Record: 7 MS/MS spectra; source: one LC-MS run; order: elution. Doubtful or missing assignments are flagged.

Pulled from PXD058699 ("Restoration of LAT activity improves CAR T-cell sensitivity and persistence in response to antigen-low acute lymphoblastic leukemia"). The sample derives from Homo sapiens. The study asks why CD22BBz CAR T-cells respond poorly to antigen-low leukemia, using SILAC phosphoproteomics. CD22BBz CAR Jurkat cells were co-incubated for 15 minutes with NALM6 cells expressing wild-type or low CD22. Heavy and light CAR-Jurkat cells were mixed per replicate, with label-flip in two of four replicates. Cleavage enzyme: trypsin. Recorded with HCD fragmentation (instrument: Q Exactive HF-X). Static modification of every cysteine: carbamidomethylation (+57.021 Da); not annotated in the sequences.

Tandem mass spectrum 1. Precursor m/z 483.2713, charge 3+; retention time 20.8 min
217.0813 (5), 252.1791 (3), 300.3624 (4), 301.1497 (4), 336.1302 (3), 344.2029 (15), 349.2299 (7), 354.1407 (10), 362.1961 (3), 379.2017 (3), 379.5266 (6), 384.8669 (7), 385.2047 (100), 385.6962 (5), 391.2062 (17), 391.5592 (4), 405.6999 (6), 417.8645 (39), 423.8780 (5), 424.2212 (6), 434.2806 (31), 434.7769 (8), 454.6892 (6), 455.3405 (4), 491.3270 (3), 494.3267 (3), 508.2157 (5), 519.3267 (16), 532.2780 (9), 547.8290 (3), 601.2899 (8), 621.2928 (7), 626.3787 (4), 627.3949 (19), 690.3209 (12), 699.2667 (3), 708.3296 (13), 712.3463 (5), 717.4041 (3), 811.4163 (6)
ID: SEHPGLSIGDTAK(+4)K(+4)
Certainty: confident
Matched peaks:
- 455.3405: y4
- 627.3949: y6
- 547.8290: y11^2+
- 217.0813: b2
- 354.1407: b3
- 508.2157: b5
- 621.2928: b6
- 708.3296: b7
- 336.1302: b3-H2O
- 690.3209: b7-H2O

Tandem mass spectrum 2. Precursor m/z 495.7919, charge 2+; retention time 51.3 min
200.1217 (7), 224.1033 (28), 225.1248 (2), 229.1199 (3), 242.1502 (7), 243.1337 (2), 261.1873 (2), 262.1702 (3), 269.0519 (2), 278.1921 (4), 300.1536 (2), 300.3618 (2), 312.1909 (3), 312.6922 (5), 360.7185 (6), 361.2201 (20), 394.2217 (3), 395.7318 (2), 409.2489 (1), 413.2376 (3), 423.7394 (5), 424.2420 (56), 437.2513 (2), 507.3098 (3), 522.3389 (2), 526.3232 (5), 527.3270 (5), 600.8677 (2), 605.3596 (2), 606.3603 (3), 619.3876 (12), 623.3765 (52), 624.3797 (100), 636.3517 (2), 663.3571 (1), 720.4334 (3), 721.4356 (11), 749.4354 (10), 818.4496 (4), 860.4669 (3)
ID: LQLEIDQK(+4)
Certainty: leaning
Matched peaks:
- 394.2217: y3
- 507.3098: y4
- 636.3517: y5
- 749.4354: y6
- 242.1502: b2
- 261.1873: y2-H2O
- 262.1702: y2-NH3
- 860.4669: y7-NH3
- 225.1248: b2-NH3

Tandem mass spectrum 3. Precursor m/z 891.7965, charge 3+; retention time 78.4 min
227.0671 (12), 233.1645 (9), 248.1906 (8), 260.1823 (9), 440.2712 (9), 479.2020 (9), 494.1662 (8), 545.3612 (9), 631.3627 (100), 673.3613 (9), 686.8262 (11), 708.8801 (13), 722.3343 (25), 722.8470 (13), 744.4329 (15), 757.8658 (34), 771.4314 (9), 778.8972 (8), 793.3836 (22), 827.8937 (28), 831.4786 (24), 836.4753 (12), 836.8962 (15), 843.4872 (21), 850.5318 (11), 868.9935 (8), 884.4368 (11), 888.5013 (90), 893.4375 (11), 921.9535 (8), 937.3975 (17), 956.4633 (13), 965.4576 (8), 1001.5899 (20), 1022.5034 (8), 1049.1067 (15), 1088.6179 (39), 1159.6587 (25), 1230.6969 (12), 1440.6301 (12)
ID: GSQHS(ph)PTR(+6)PPVAAAAASLGSLPGPGAAR(+6)
Certainty: leaning
Other possibilities: GS(ph)QHSPTR(+6)PPVAAAAASLGSLPGPGAAR(+6) - doubtful
The fragments leave the site open.
Matched peaks, taking the likeliest candidate:
- 631.3627: y7
- 831.4786: y9
- 888.5013: y10
- 1001.5899: y11
- 1088.6179: y12
- 1159.6587: y13
- 1230.6969: y14
- 868.9935: y20^2+
- 1049.1067: y23^2+
- 937.3975: b8
- 686.8262: b13^2+
- 722.3343: b14^2+
- 757.8658: b15^2+
- 793.3836: b16^2+
- 836.8962: b17^2+
- 893.4375: b18^2+
- 921.9535: b19^2+
- 965.4576: b20^2+
- 479.2020: b5-H3PO4
- 673.3613: b14-H3PO4^2+
- 708.8801: b15-H3PO4^2+
- 827.8937: b17-H2O^2+
- 884.4368: b18-H2O^2+
- 956.4633: b20-H2O^2+
- 260.1823: int. R(+6)P

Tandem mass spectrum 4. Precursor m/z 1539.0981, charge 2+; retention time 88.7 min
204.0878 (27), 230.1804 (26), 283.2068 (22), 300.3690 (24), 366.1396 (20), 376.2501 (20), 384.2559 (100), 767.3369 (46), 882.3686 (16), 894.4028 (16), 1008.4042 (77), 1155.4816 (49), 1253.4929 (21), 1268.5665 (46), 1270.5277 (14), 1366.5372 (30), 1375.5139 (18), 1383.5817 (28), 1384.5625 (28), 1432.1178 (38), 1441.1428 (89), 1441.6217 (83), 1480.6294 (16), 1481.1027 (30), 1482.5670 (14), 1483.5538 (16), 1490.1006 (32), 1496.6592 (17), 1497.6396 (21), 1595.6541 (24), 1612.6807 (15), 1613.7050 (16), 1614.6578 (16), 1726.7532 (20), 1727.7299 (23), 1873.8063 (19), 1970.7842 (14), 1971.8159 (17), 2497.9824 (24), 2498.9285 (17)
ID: K(+4)PAT(ph)PAEDDEDDDIDLFGS(ph)DNEEEDK(+4)
Certainty: confident
Matched peaks:
- 767.3369: y6
- 882.3686: y7
- 1366.5372: y11
- 2498.9285: y21
- 230.1804: b2
- 894.4028: b8
- 1253.4929: b11
- 1483.5538: b13
- 1971.8159: b17
- 1008.4042: y9-H3PO4
- 1155.4816: y10-H3PO4
- 1268.5665: y11-H3PO4
- 1383.5817: y12-H3PO4
- 1496.6592: y13-H3PO4
- 1970.7842: y17-H3PO4
- 2497.9824: y22-H3PO4
- 1375.5139: y24-H3PO4^2+
- 283.2068: b3-H2O
- 384.2559: b4-H3PO4
- 1270.5277: b12-H3PO4
- 1613.7050: b15-H3PO4
- 1726.7532: b16-H3PO4
- 1873.8063: b17-H3PO4
- 1490.1006: p-H3PO4^2+

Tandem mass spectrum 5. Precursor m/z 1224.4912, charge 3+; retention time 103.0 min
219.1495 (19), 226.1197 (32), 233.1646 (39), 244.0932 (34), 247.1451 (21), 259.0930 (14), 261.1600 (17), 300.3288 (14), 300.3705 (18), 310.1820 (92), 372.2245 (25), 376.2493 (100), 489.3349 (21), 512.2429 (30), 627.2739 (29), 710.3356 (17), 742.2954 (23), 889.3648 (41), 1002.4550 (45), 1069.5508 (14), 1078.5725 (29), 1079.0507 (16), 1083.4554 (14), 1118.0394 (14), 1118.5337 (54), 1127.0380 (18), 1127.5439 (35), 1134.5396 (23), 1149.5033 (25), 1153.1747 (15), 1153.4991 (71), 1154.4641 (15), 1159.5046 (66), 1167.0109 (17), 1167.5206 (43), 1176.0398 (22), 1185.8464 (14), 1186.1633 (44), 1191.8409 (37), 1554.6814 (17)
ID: LFEDDDS(ph)NEK(+4)LFDEEEDSS(ph)EK(+4)LFDDSDER(+6)
Certainty: tentative
Other possibilities: LFEDDDS(ph)NEK(+4)LFDEEEDS(ph)SEK(+4)LFDDSDER(+6) - tentative
The fragments leave the site open.
Matched peaks, taking the likeliest candidate:
- 310.1820: y2
- 512.2429: y4
- 627.2739: y5
- 742.2954: y6
- 889.3648: y7
- 1002.4550: y8
- 261.1600: b2
- 710.3356: y12-H3PO4^2+
- 1554.6814: b13-H3PO4
- 233.1646: a2
- 1191.8409: p-H3PO4^3+

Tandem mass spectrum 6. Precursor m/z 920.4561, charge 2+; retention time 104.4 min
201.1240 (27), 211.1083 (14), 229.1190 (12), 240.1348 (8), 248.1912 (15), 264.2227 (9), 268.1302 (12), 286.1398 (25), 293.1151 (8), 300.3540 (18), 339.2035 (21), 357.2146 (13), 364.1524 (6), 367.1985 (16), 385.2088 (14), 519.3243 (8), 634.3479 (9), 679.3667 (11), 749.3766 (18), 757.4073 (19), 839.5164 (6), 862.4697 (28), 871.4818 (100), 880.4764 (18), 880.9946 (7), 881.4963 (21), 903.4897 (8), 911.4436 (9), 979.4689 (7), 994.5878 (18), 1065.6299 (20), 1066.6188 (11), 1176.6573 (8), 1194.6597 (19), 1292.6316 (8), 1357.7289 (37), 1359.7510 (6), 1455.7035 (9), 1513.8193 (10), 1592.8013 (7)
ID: EVGVYEALK(+4)DDS(ph)WLK(+4)
Certainty: confident
Matched peaks:
- 264.2227: y2
- 979.4689: y7
- 1292.6316: y10
- 1455.7035: y11
- 229.1190: b2
- 286.1398: b3
- 385.2088: b4
- 519.3243: y4-H3PO4
- 634.3479: y5-H3PO4
- 749.3766: y6-H3PO4
- 881.4963: y7-H3PO4
- 994.5878: y8-H3PO4
- 1194.6597: y10-H3PO4
- 1357.7289: y11-H3PO4
- 679.3667: y11-H3PO4^2+
- 1513.8193: y13-H3PO4
- 757.4073: y13-H3PO4^2+
- 211.1083: b2-H2O
- 268.1302: b3-H2O
- 367.1985: b4-H2O
- 201.1240: a2
- 357.2146: a4
- 911.4436: p-H2O^2+
- 293.1151: int. YE
- 364.1524: int. YEA

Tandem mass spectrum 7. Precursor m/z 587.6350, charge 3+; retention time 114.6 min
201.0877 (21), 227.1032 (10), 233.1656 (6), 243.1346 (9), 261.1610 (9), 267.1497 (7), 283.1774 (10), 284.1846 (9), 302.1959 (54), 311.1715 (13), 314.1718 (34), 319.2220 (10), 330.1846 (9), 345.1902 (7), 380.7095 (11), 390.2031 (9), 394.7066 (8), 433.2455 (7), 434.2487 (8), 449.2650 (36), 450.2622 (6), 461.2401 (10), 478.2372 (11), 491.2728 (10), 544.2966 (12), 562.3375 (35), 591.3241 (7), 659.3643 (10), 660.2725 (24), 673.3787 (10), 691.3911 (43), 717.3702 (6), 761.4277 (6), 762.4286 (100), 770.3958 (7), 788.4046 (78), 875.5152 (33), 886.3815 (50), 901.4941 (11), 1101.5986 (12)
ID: unknown